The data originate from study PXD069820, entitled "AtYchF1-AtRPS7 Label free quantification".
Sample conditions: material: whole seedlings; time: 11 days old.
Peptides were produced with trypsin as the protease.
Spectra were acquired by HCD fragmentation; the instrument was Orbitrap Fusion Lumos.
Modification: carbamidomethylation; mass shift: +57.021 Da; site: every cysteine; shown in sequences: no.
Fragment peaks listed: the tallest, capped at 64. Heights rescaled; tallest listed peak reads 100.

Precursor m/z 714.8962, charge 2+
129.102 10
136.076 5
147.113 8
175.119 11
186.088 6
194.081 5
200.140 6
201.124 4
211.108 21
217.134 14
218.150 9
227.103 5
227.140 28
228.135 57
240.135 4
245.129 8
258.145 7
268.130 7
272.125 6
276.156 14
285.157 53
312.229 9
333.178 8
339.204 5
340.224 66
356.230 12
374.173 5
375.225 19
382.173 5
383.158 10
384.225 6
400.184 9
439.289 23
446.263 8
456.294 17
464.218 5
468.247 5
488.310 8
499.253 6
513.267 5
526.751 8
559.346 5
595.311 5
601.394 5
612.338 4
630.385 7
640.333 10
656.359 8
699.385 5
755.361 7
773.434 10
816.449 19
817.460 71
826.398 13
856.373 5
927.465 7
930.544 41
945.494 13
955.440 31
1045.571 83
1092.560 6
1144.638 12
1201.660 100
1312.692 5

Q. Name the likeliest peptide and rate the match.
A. {"VQGVDITPYPIAR": "99%"}

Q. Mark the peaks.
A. 136.076: imm. Y, 175.119: y(1), 186.088: int QG, 200.140: a(2), 211.108: b(2)-NH3, 228.135: b(2), 268.130: b(3)-NH3, 272.125: int GVD, 285.157: b(3), 356.230: a(4), 384.225: b(4), 400.184: int QGVD, 456.294: y(4), 499.253: b(5), 595.311: b(6)-NH3, 612.338: b(6), 656.359: y(12)-H2O++, 699.385: y(6)-NH3, 817.460: y(7), 930.544: y(8), 1045.571: y(9), 1144.638: y(10), 1201.660: y(11), 1312.692: y(12)-NH3